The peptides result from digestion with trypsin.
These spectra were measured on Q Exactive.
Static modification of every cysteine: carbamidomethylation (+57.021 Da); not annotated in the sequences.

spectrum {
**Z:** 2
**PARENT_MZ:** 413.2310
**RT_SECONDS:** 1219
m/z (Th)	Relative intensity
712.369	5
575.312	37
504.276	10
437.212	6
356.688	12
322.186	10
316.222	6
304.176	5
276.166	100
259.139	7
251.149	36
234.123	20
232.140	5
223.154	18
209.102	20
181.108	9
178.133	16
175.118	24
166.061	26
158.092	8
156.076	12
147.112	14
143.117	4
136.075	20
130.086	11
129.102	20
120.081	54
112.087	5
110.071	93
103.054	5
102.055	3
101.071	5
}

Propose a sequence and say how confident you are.
LHALDTR
Estimated confidence: 0.99

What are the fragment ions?
110.07 (immonium H), 112.09 (immonium R-NH3), 158.09 (y_1-NH3), 175.12 (y_1), 181.11 (internal-HA-CO), 209.10 (internal-HA), 223.15 (a_2), 251.15 (b_2), 259.14 (y_2-NH3), 276.17 (y_2), 304.18 (b_3-H2O), 322.19 (b_3), 356.69 (y_6++), 437.21 (internal-HALD), 504.28 (y_4), 575.31 (y_5), 712.37 (y_6)

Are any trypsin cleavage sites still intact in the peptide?
Missed cleavages: none.

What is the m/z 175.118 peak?
That's y_1 at m/z 175.118, in other words the last residue (R), charge 1+.

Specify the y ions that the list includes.
y1, y2, y4, y5 and y6.

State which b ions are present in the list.
b2 and b3.